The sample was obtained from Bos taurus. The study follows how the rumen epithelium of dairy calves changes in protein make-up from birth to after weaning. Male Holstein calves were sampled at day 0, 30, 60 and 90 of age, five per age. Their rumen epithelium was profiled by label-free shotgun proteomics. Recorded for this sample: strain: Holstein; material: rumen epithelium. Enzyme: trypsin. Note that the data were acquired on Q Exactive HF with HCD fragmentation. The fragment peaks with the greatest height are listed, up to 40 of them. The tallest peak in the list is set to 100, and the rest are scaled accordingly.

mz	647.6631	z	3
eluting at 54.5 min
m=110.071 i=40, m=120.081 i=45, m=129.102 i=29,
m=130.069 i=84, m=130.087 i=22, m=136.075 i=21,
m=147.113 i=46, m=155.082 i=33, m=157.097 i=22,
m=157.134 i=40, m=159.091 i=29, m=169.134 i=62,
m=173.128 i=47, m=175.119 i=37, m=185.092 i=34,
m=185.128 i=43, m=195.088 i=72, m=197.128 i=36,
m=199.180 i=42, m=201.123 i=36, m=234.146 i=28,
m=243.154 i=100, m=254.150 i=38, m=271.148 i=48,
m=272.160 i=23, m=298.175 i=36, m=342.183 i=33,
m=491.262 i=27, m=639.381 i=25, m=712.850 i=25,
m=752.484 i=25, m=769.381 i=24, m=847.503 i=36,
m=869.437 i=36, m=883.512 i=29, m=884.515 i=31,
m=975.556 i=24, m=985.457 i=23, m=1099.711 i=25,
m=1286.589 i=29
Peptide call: (+26)-MIALSIDSVEDHLAWSK
Posterior probability: 0.40
Alternative assignments: n/a
What each peak is: 110.071 is imm(H) | 129.102 is y1-H2O | 130.069 is a1 | 130.087 is y1-NH3 | 147.113 is y1 | 159.091 is imm(W) | 234.146 is y2 | 243.154 is a2 | 254.150 is internal ALS-H2O | 271.148 is b2 | 272.160 is internal ALS | 342.183 is b3 | 491.262 is y4 | 985.457 is y8 | 1286.589 is y11